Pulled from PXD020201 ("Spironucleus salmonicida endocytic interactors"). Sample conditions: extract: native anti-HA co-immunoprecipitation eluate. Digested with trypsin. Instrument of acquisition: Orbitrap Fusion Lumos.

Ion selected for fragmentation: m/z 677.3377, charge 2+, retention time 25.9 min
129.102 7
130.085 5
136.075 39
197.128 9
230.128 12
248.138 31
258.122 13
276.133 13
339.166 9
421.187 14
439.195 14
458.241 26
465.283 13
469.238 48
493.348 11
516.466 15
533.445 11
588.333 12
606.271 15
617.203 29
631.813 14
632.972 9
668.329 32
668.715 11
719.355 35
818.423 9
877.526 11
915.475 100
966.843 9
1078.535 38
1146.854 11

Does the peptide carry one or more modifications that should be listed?
No, there is none to report.

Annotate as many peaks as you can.
  606.271 y5
  719.355 y6 +L
  818.423 y7 +V
  915.475 y8 +P
  458.241 y8++
  276.133 b2 +QF
  439.195 b3 +Y
  129.102 y1-H2O
  130.085 y1-NH3
  258.122 b2-H2O
  421.187 b3-H2O
  248.138 a2
  668.329 precursor-H2O++
  197.128 internal PV
  136.075 immonium Y

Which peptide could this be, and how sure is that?
QFYPVLNSEEK [99%]

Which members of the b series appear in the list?
b2 and b3.

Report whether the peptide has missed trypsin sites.
None present.

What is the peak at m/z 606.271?
m/z 606.271 represents y5, namely the last 5 residues (NSEEK), charge 1+.

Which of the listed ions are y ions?
y5, y6, y7 and y8.